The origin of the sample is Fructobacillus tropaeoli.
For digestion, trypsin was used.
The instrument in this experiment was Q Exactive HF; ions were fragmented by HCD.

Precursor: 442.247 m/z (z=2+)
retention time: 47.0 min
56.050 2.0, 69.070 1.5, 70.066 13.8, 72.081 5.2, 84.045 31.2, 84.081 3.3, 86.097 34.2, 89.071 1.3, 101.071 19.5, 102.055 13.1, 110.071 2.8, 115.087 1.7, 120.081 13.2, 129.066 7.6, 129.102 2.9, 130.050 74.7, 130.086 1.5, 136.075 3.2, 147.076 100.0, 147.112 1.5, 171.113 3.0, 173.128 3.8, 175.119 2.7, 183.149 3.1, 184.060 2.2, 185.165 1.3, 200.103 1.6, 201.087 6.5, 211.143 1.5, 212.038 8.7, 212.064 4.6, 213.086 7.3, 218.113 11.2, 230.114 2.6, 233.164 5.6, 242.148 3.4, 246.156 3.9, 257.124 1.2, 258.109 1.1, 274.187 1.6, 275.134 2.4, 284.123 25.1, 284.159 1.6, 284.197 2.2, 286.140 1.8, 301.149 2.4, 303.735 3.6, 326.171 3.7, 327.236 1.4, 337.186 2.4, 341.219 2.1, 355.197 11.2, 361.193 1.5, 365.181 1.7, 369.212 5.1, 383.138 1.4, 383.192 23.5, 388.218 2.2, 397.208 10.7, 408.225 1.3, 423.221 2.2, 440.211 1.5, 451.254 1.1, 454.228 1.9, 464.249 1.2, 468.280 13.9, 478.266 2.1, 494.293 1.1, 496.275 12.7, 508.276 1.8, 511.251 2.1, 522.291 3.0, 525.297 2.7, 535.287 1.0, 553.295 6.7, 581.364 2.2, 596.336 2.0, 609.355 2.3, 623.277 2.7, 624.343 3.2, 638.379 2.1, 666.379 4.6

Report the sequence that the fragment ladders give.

The precursor sits at m/z 442.247 with charge 2+, so the neutral mass is 882.479 Da.

Take water plus a proton (19.018) as the start and read the y series from the C-terminus:
y1 147.076: +128.058 = Q
y2 218.113: +71.037 = A
y3 275.134: +57.021 = G
y4 388.218: +113.084 = L/I
Final y -> MH+: 495.27 = an open gap

Beginning at a proton (1.007), read the b ions from the N-terminus:
b2 211.143: +210.136 = a gap that fits L/I + P (order open)
b3 326.171: +115.028 = D
b4 397.208: +71.037 = A
b5 496.275: +99.067 = V
b6 609.355: +113.080 = L/I
b7 666.379: +57.024 = G
Whole peptide (MH+, less water) minus the last b ion: 199.10 = a gap that fits A + Q (order open)

So far the sequence reads <210.136>DAVLGAQ, with masses in place of the unread parts. Read L as L or I.

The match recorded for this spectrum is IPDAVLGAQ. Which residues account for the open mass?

210.136 Da is IP, whose residues add up to 210.137.
The whole peptide comes to 882.481 Da, against 882.479 measured.

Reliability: 99%
Marked peaks: {"y1": 147.076, "y2": 218.113, "y3": 275.134, "y4": 388.218, "b2": 211.143, "b3": 326.171, "b4": 397.208, "b5": 496.275, "b6": 609.355, "b7": 666.379, "y1-H2O": 129.066, "y1-NH3": 130.050, "y2-H2O": 200.103, "y2-NH3": 201.087, "y3-H2O": 257.124, "y3-NH3": 258.109, "b5-H2O": 478.266, "a2": 183.149, "a4": 369.212, "a5": 468.280, "a6": 581.364, "AV internal": 171.113, "PD internal": 213.086, "LGA internal": 242.148, "PDA internal": 284.123, "AVL internal": 284.197, "DAV internal": 286.140, "AVLG internal": 341.219, "PDAV internal": 383.192, "PDAVLG internal": 553.295, "immonium P": 70.066, "immonium V": 72.081, "immonium Q-NH3": 84.045, "immonium L/I": 86.097, "immonium Q": 101.071}